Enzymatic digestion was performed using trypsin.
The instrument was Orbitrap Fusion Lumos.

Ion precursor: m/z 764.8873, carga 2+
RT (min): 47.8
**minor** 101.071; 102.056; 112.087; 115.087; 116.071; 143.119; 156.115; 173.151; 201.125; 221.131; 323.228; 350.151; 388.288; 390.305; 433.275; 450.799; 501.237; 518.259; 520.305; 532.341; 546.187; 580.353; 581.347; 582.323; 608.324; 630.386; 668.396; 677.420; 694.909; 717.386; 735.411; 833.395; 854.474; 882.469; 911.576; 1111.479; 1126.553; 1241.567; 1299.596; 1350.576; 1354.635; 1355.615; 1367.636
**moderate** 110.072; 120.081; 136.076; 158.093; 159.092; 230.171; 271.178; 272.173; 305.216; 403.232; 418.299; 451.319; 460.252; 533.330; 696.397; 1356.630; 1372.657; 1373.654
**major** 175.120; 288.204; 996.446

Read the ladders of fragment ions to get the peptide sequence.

The precursor m/z of 764.8873 at charge 2+ translates to a neutral mass of 1527.760 Da.

Series: y; read from: C-terminus; start: water plus a proton (19.018):
y1 175.120: +156.102 = R
y2 288.204: +113.084 = L/I
y3 403.232: +115.028 = D
y4 518.259: +115.027 = D
y6 833.395: +315.136 = a gap that could be E + W
y7 996.446: +163.051 = Y
y8 1111.479: +115.033 = D
Step from the last y ion to MH+: 417.29 = L/I with the terminal +304.21

b series, read from the N-terminus, starting from a proton (1.007):
b1 418.299: +417.292 = L/I with the terminal +304.21
b2 533.330: +115.031 = D
b3 696.397: +163.067 = Y
b4 882.469: +186.072 = W
b6 1126.553: +244.084 = a gap that could be D + E, or M(+15.99) + P
b7 1241.567: +115.014 = D
b8 1354.635: +113.068 = L/I
From the end of the b ladder to the whole peptide (MH+, less water): 156.12 = R

Between the cleavages of b 882.469 and y 518.259, by the precursor mass: 129.05 = E

Result: (tmtpro)-LDYWEDDLR, 1527.753 Da (calculated). Telling L from I takes more than these masses.

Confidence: 99%
Fragment ions: {"y1": 175.120, "y2": 288.204, "y3": 403.232, "y4": 518.259, "y6": 833.395, "y7": 996.446, "y8": 1111.479, "b1": 418.299, "b2": 533.330, "b3": 696.397, "b4": 882.469, "b6": 1126.553, "b7": 1241.567, "b8": 1354.635, "y1-NH3": 158.093, "y2-NH3": 271.178, "y4-NH3": 501.237, "a1": 390.305, "a3": 668.396, "a4": 854.474, "internal YW": 350.151, "internal WEDD": 546.187, "imm(E)": 102.056, "imm(R-NH3)": 112.087, "imm(Y)": 136.076, "imm(W)": 159.092, "cleaved tag": 305.216}